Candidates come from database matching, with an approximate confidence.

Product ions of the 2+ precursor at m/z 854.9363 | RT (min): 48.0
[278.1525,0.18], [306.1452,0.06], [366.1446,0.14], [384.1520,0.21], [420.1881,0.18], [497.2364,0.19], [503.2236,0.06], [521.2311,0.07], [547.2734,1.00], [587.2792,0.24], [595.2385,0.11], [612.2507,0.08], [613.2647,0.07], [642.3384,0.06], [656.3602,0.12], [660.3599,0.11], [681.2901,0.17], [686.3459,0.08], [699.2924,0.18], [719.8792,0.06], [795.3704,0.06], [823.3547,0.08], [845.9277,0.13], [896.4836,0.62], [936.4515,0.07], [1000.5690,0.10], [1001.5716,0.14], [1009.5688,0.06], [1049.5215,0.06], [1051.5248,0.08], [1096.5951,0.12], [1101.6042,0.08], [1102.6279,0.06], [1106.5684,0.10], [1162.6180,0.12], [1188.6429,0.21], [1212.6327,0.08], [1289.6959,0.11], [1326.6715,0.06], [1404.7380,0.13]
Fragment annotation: 547.2734 (y5), 1188.6429 (y12), 278.1525 (a2), 420.1881 (b3), 845.9277 (prec-H2O²⁺), 1162.6180 (b11), 660.3599 (y6), 1289.6959 (y13), 1000.5690 (y10), 823.3547 (b8), 1101.6042 (y11), 521.2311 (b4), 936.4515 (b9), 306.1452 (b2), 503.2236 (b4-H2O), 642.3384 (y6-H2O), 1049.5215 (b10)
Peptide call: [Carbamidomethyl]-TFNTSTGGLLLPSDTK
Est. probability: 0.70
Lower-ranked matches: something unlisted (prob. 0.30)
Precursor neutral mass: 1707.858 Da

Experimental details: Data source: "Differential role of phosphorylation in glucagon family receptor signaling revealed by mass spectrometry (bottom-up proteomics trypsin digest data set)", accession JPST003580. Sample origin: Homo sapiens. Sample details: strain: FreeStyle 293-F; material: cells; treatment: vehicle (DMSO); time: 10 min. Digest: trypsin.